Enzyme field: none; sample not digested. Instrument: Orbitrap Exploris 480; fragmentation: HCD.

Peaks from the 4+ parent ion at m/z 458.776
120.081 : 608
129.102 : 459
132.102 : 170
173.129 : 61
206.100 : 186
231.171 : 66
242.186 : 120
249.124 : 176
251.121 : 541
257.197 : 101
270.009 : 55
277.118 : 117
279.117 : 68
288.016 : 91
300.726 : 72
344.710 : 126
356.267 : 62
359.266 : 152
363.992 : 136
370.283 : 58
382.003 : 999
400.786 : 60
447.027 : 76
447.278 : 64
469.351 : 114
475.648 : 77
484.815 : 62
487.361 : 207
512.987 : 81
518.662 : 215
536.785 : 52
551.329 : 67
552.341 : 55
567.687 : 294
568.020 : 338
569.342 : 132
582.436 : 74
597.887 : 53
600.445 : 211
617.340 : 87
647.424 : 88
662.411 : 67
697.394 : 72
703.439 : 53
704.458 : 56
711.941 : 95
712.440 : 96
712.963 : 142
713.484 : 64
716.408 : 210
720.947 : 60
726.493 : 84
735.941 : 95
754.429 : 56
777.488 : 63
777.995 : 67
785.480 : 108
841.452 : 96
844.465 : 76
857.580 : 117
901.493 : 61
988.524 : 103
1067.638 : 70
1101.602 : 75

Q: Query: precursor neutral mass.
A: From (m/z − 1.00728) × 4 we get 1831.075 Da.

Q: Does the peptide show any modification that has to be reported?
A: Modifications to report: none.

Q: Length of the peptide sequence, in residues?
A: It contains 16 residues.

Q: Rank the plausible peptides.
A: {"MFEARLVQGSILKKVL": "near certain"}

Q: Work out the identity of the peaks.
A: imm. F (120.081), y1 (132.102), y2 (231.171), a2 (251.121), b2 (279.117), y5++ (300.726), internal KKV (356.267), y3 (359.266), internal LKK (370.283), y7++ (400.786), y4-H2O (469.351), y13+++ (475.648), y9-NH3++ (484.815), y4 (487.361), y14+++ (518.662), y15+++ (567.687), y15+++ isotope (568.020), y5 (600.445), y13-NH3++ (704.458), y13++ (712.963), y14++ (777.488), y14++ isotope (777.995), y8 (857.580)